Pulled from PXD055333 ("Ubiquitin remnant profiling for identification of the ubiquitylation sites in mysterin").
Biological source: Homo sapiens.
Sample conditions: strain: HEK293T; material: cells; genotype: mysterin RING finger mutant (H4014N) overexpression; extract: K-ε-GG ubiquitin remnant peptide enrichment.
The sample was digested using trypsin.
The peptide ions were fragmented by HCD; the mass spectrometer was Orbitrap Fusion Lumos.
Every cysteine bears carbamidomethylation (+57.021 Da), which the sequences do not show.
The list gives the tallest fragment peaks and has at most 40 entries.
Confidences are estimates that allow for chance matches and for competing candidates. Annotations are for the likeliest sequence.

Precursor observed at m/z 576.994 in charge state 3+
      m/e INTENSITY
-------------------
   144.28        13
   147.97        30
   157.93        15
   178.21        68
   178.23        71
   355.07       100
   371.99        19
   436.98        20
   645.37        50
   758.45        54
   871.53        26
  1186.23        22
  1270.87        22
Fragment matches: 758.45 y5, 645.37 y4, 871.53 y6
Top candidate: TECALLGLLLDLK[GG]R
P(correct): 0.60
Other contenders: none